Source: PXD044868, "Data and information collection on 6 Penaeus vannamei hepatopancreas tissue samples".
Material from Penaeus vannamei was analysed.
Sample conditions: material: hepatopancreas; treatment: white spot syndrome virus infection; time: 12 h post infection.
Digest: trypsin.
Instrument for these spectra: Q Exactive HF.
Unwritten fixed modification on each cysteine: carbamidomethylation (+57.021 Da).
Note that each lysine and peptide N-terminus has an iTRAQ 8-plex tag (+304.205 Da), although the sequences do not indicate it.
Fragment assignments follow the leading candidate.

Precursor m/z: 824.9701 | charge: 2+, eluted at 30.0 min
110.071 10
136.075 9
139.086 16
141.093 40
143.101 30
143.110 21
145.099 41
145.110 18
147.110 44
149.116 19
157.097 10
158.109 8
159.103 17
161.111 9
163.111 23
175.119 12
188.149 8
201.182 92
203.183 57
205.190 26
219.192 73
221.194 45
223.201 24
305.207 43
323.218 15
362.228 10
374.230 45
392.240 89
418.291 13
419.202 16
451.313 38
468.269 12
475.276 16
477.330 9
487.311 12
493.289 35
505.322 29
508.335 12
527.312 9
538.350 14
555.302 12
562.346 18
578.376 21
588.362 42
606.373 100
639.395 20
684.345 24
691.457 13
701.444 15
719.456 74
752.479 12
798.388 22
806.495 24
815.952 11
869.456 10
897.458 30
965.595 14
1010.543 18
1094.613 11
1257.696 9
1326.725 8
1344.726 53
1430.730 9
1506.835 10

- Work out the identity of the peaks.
  451.313 [y1 +K], 538.350 [y2 +S], 639.395 [y3 +T], 752.479 [y4 +L], 965.595 [y7 +GGV], 1257.696 [y9 +YE], 392.240 [b1 +S], 555.302 [b2 +Y], 684.345 [b3 +E], 798.388 [b5 +GG], 897.458 [b6 +V], 1010.543 [b7 +L], 527.312 [a2], 815.952 [precursor-H2O++], 136.075 [imm(Y)]

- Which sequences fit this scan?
  SYEGGVLTSK - 99%

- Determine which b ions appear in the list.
  b1, b2, b3, b5, b6 and b7.

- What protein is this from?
  Glucosidase II subunit alpha (C7M84_001073, A0A3R7PRD0), residues 838 to 847.

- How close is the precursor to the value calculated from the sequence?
  Against the calculated m/z of 824.9719, the error is -2.2 ppm.

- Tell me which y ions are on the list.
  y1, y2, y3, y4, y7 and y9.